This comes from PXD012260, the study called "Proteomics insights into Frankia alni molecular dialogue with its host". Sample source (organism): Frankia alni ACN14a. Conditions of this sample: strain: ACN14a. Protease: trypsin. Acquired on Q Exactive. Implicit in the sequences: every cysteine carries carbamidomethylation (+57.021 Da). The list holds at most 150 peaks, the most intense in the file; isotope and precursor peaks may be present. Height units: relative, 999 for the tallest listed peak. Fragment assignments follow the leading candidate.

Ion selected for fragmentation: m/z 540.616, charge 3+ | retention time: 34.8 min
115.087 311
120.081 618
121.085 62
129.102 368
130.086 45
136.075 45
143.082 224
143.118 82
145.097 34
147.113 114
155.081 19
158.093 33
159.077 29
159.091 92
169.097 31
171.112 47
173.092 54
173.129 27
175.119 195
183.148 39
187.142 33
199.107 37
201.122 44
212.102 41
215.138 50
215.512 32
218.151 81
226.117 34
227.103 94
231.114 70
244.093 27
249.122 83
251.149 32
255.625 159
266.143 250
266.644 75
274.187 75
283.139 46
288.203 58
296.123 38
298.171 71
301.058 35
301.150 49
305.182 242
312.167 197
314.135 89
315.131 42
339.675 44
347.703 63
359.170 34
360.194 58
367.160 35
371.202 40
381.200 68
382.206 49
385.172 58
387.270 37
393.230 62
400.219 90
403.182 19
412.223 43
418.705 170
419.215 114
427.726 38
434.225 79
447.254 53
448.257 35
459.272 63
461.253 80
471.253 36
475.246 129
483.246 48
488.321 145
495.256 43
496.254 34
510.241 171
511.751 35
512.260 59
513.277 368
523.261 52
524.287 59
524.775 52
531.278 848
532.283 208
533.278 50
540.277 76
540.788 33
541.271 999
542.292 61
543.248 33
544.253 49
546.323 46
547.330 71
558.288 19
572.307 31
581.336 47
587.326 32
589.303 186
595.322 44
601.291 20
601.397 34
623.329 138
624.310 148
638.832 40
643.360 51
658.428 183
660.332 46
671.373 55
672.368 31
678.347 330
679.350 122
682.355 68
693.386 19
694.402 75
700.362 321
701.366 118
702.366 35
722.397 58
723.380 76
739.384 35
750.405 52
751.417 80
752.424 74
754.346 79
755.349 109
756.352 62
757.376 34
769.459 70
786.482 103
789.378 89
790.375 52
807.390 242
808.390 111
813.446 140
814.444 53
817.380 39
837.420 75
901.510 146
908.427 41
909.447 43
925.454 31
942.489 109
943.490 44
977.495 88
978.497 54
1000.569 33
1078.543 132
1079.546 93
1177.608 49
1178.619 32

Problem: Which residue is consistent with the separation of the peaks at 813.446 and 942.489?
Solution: The difference is 129.043, which corresponds to glutamate (E), residue mass 129.043.

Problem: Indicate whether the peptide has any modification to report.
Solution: No, none.

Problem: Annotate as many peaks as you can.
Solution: y5 531.278 | immonium F 120.081 | y1-18 129.102 | y6 678.347 | b8 700.362 | a2 115.087 | y5^2 266.143 | y3 305.182 | y7 807.390 | b2 143.082 | y5 M+1 532.283 | y11^2 589.303 | b9 813.446 | y10 1078.543 | y6 M+1 679.350 | b8 M+1 701.366 | y1 147.113 | y7 M+1 808.390 | b10 942.489 | internal PE 227.103 | y10 M+1 1079.546 | internal GDKV 400.219 | internal PES 314.135 | y7-18 789.378 | y9 977.495 | internal GI-28 143.118 | y2 218.151 | y4 434.225 | y5^2 M+1 266.644 | b8-18 682.355 | immonium F M+1 121.085 | b6 542.292 | b6-18 524.287 | internal PESA 385.172 | y9 M+1 978.497 | b9 M+1 814.444 | y7-18 M+1 790.375 | internal GDK 301.150 | y11 1177.608 | internal GI 171.112 | y6-18 660.332 | y1-17 130.086 | y2-17 201.122 | y6^2 339.675 | b10 M+1 943.490 | b4 315.131 | internal PES-18 296.123 | internal PE-28 199.107 | y14^2 739.384 | b8 M+2 702.366 | y11 M+1 1178.619 | b10-17 925.454 | a8 672.368 | internal TG 159.077 | internal AGD 244.093

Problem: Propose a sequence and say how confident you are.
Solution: AAGDKVTGIEFPESAK
Confidence: secure

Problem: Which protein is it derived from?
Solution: Molybdate-binding protein (FRAAL3835, Q0RJ35), residues 167 to 182.

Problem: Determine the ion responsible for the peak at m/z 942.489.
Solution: Ion b10 is the peak at m/z 942.489: the first 10 residues (AAGDKVTGIE), charge 1+.

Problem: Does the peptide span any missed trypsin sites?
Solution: n = 1; after K5.

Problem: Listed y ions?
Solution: y1, y2, y3, y4, y5, y6, y7, y9, y10, y11 and y14.